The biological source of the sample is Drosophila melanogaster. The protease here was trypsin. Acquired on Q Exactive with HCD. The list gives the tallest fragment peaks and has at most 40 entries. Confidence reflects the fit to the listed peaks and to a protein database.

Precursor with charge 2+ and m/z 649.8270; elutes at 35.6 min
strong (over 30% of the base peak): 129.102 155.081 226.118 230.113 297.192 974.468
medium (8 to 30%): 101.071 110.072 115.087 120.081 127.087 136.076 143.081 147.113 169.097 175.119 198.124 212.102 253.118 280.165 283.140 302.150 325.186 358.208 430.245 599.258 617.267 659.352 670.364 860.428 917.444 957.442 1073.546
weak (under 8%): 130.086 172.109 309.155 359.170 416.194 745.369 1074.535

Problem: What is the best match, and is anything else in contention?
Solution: GPAVGGSGGPGFKPN (99%)

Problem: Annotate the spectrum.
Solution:
- immonium F, 120.081
- a2, 127.087
- b2, 155.081
- internal PA, 169.097
- a3, 198.124
- y2-18, 212.102
- b3, 226.118
- y2, 230.113
- a4, 297.192
- internal PGF, 302.150
- b4, 325.186
- y3, 358.208
- internal GPGF, 359.170
- internal PGFK, 430.245
- y6, 659.352
- y9, 860.428
- y10, 917.444
- y11-17, 957.442
- y11, 974.468
- y12, 1073.546